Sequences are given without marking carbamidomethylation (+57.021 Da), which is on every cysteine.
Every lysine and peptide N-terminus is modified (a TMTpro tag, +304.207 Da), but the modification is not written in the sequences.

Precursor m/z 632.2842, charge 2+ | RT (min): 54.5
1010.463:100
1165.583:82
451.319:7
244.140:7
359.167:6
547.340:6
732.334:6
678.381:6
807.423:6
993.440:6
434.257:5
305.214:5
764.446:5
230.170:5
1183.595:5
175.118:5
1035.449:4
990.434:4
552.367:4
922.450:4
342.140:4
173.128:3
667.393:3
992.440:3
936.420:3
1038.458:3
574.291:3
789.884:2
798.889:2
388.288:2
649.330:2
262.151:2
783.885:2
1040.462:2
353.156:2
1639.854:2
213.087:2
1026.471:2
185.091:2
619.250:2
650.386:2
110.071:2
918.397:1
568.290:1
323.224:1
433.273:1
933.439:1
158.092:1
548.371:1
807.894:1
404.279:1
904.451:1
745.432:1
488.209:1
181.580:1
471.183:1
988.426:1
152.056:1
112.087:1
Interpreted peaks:
imm(R-17): 112.087
y1-17: 158.092
y1: 175.118
y2-98: 244.140
whole tag: 305.214
y3-98: 359.167
b1: 434.257
y4-98: 488.209
b2: 547.340
y5-98: 619.250
a3: 650.386
b3: 678.381
y6-98: 732.334
b4: 807.423
b5: 922.450
Peptide: ELMEDS[+79.9663]R 0.99
Mods: phosphorylation on S6 | Calculated monoisotopic mass: 1262.5539 Da | Error: -0.0 ppm | Explained intensity: 18% | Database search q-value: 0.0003 | Protein: Sushi domain containing 5 (Susd5, G3UW60) | Protein's organism: Mus musculus | Order not shown by the fragments: none

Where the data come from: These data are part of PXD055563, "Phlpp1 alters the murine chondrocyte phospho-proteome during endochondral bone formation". Source species: Mus musculus. The sample: material: chondrocytes; extract: phosphopeptide enriched (Fe-NTA); fraction: 04. The protease here was trypsin. Spectra were acquired on Orbitrap Fusion Lumos.